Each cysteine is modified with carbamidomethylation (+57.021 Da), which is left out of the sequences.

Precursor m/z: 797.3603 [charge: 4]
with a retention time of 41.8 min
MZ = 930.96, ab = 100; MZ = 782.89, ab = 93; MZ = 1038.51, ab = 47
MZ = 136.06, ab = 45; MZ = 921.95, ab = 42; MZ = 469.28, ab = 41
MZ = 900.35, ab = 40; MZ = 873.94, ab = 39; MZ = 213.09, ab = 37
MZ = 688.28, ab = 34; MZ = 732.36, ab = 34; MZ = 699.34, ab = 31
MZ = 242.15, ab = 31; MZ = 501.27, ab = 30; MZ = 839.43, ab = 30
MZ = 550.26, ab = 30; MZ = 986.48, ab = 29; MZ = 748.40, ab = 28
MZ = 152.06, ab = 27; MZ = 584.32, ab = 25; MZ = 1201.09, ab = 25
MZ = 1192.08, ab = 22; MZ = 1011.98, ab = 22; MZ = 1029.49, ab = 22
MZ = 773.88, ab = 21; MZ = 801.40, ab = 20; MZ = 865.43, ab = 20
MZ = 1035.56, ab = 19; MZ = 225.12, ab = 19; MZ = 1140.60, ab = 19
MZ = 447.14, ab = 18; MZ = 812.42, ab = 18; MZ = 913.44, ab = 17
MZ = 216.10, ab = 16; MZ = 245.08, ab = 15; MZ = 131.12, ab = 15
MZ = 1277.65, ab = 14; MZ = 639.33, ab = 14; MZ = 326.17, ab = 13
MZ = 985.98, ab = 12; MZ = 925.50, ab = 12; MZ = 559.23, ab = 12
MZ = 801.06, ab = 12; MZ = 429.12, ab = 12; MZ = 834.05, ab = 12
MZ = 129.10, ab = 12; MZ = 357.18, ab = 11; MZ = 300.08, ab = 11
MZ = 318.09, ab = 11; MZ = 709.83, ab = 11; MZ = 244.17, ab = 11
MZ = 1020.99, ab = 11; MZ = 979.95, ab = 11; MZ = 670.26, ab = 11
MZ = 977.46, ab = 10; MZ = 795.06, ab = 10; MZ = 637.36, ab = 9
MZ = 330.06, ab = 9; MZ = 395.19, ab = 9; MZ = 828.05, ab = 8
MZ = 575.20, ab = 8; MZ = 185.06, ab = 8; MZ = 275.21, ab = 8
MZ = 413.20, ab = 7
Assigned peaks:
129.10  y1-H2O
213.09  int PD
216.10  int SQ
225.12  b2-NH3
242.15  b2
245.08  int DE
275.21  y2
300.08  int DSD-H2O
318.09  int DSD
326.17  int PDL
357.18  b3
413.20  int PDLS
447.14  int DSDE
469.28  y4
559.23  b5
584.32  y5
639.33  y11 2+
670.26  b6-H2O
688.28  b6
699.34  y6
732.36  y13 2+
773.88  y14-H2O 2+
782.89  y14 2+
812.42  y7
839.43  y15 2+
873.94  y16-H3PO4 2+
900.35  b8
925.50  y8
930.96  y17-H3PO4 2+
979.95  y17 2+
1035.56  y9-H2O
1038.51  y19-H3PO4 2+
1140.60  y10
1201.09  y22-H3PO4 2+
1277.65  y11
Best match: IQDSDEPDLSQNS(ph)ITGEHSQLLDDGHKK - probable
Modified residues: phosphorylation on S13; Elemental formula: C128H205N38O55P; Explained intensity: 63%; Cleavages seen: 17 of 27; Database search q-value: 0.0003; Species: Homo sapiens

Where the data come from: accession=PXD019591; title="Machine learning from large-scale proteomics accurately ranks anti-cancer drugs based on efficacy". Material from Homo sapiens was analysed. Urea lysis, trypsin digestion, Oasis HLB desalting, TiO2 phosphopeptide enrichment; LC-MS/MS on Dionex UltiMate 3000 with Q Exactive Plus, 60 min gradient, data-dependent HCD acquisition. The sample: material: cancer cell line. Protease used: trypsin. The data come from Q Exactive Plus.